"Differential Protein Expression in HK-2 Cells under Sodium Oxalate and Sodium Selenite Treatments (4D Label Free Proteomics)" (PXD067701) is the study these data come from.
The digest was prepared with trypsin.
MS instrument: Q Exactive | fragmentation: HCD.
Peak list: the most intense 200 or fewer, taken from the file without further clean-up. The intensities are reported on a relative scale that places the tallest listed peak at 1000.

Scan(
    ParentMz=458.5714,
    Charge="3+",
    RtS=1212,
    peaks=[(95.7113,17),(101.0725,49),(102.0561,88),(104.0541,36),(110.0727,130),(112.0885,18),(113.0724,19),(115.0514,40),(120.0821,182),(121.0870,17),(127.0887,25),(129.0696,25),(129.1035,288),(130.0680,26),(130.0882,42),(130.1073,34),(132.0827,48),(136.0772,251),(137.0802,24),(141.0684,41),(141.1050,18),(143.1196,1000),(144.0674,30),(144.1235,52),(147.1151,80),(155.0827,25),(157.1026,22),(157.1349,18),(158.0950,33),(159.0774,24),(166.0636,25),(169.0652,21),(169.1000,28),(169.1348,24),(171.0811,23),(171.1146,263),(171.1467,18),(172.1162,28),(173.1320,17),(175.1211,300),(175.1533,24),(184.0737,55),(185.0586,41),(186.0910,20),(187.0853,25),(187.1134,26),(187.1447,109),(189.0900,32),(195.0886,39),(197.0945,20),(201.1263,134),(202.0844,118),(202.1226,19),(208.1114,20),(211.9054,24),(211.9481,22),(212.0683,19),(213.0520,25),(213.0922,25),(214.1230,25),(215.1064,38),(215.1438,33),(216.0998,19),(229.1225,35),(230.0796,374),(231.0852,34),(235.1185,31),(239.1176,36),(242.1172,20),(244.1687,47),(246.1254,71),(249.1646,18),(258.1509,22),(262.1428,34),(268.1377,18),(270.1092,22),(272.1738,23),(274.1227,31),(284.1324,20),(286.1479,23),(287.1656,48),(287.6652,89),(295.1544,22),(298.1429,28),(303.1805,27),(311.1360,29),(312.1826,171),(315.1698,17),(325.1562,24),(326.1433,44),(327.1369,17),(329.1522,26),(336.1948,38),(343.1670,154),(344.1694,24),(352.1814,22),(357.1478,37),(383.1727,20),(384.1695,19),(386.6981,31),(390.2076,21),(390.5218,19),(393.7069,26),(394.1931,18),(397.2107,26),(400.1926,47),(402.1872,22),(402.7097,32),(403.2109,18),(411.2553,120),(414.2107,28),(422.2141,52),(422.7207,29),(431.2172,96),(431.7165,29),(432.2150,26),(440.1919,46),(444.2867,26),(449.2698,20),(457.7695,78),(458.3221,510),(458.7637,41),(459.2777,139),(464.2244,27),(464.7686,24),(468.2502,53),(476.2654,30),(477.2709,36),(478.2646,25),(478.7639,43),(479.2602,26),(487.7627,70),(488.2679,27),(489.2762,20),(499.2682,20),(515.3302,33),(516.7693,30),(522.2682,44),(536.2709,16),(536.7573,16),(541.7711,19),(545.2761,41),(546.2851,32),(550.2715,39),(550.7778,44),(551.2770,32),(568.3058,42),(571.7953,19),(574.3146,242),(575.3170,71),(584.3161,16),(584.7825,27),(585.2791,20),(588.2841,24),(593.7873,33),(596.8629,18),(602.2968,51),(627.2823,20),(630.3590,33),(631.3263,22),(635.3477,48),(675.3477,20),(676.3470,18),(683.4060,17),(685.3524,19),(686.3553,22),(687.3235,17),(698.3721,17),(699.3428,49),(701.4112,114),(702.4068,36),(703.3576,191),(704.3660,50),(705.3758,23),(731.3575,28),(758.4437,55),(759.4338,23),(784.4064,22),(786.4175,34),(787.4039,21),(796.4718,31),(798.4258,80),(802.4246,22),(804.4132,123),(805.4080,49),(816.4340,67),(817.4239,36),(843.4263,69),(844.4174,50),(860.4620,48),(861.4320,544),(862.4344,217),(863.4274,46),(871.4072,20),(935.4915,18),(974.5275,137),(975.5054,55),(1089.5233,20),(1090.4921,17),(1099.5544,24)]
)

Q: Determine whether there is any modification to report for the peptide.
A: No, none to report.

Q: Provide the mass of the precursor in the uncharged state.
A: In daltons, 1372.692, from (m/z − 1.00728) × 3.

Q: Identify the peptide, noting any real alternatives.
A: {"AVNDLGTEYVHR": "99%"}

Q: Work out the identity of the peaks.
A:
| m/z | ion |
|---|---|
| 143.12 | a2 |
| 861.43 | y7 |
| 230.08 | ND internal |
| 175.12 | y1 |
| 171.11 | b2 |
| 136.08 | Imm-Y |
| 574.31 | y4 |
| 862.43 | y7 M+1 |
| 703.36 | y5 |
| 312.18 | y2 |
| 343.17 | NDL internal |
| 974.53 | y8 |
| 201.13 | DL-CO internal |
| 110.07 | Imm-H |
| 804.41 | y6 |
| 411.26 | y3 |
| 202.08 | ND-CO internal |
| 431.22 | y7++ |
| 287.67 | y4++ |
| 102.06 | Imm-E |
| 575.32 | y4 M+1 |
| 487.76 | y8++ |
| 843.43 | y7-H2O |
| 144.12 | a2 M+1 |
| 422.21 | y7-H2O++ |
| 602.30 | y10++ |
| 704.37 | y5 M+1 |
| 844.42 | y7-NH3 |
| 400.19 | b4 |
| 478.76 | y8-H2O++ |
| 141.07 | GT-H2O internal |
| 545.28 | y9++ |
| 229.12 | DL internal |
| 231.09 | ND internal M+1 |
| 158.10 | y1-NH3 |
| 593.79 | y10-NH3++ |
| 402.71 | y6++ |
| 431.72 | y7++ M+1 |
| 172.12 | b2 M+1 |
| 488.27 | y8++ M+1 |
| 393.71 | y6-H2O++ |
| 432.22 | y7++ M+2 |
| 329.15 | VND internal |
| 214.12 | VN internal |
| 344.17 | NDL internal M+1 |
| 159.08 | GT internal |
| 137.08 | Imm-Y M+1 |
| 705.38 | y5 M+2 |
| 295.15 | y2-NH3 |
| 352.18 | y5++ |
| 685.35 | y5-H2O |
| 403.21 | y6++ M+1 |
| 394.19 | y6-NH3++ |
| 112.09 | Imm-R-NH3 |
| 268.14 | b3-NH3 |
| 536.27 | y9-H2O++ |
| 536.76 | y9-NH3++ |

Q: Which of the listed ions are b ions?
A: b2 and b4.

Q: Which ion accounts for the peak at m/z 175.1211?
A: The peak at m/z 175.1211 is y1: the last residue (R), charge 1+.

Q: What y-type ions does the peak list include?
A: y1, y2, y3, y4, y5, y6, y7, y8, y9 and y10.